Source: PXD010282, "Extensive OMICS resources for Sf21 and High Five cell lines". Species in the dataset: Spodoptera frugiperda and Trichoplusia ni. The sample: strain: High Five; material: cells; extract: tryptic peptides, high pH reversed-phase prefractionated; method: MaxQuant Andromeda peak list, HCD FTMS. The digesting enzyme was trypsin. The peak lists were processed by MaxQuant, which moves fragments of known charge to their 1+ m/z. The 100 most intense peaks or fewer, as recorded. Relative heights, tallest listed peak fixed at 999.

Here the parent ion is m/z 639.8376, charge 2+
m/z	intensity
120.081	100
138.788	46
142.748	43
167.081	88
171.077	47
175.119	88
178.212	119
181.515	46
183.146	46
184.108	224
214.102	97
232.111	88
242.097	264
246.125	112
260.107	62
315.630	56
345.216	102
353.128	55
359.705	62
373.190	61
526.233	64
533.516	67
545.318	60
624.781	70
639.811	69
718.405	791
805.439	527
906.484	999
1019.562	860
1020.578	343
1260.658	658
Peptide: QMLTSPLWFR
Conf.: confident
Modified residues: none
Formula: C60H91N15O14S
Error: +1.2 ppm
Matched intensity: 62%
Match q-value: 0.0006
Residues whose order the peaks leave open: Q1-M2, P6-F9
Fragment ions: imm(F) (120.081); y(1) (175.119); a(2) (232.111); b(2)-H2O (242.097); b(2) (260.107); y(5) 2+ (359.705); b(3) (373.190); y(5) (718.405); y(6) (805.439); y(7) (906.484); y(8) (1019.562)